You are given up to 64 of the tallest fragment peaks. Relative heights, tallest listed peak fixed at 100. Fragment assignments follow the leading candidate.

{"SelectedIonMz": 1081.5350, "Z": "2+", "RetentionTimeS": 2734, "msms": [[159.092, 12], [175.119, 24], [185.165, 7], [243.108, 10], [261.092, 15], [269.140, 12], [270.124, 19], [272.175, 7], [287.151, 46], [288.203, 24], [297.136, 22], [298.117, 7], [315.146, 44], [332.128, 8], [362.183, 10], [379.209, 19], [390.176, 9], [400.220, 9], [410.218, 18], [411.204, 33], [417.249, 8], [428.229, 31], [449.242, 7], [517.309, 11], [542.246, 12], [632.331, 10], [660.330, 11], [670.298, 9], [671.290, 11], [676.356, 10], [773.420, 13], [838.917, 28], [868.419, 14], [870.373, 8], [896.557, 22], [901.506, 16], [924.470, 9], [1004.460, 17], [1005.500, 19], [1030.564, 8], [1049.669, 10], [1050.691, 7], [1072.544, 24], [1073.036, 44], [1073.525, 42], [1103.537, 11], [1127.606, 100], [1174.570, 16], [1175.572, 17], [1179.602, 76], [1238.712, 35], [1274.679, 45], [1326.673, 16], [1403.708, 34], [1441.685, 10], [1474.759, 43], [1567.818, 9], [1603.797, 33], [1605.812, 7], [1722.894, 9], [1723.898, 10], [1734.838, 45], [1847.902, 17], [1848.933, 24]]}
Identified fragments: 1127.606 [y9]; 287.151 [a2]; 1734.838 [y14]; 1274.679 [y10]; 1073.036 [precursor-NH3^2+]; 315.146 [b2]; 1474.759 [y12]; 1403.708 [y11]; 411.204 [b3-NH3]; 1603.797 [y13]; 428.229 [b3]; 1072.544 [precursor-H2O^2+]; 175.119 [y1]; 288.203 [y2]; 297.136 [b2-H2O]; 410.218 [b3-H2O]; 1847.902 [y15]; 901.506 [y7]; 261.092 [ME internal]; 159.092 [immonium W]; 542.246 [b4-NH3]; 671.290 [b5-NH3]; 632.331 [y5]; 924.470 [y15^2+]; 670.298 [b5-H2O]; 400.220 [y3-NH3]; 1030.564 [y8]; 870.373 [b7-H2O]; 332.128 [MEA internal]; 417.249 [y3]; 298.117 [b2-NH3]
Hits: {"QWIMEAEFPERLNTEIR": "very high, 99%"}
Formula: C96H148N26O29S | Monoisotopic mass: 2161.0626 Da | Precursor mass error: -3.3 ppm | Matched intensity: 59% | Backbone bonds with an ion: 13 of 16 | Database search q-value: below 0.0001 | Order not shown by the fragments: Q1-W2, R11-L12, N13-T14

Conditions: The enzyme used for digestion was trypsin. Spectra were acquired on Q Exactive.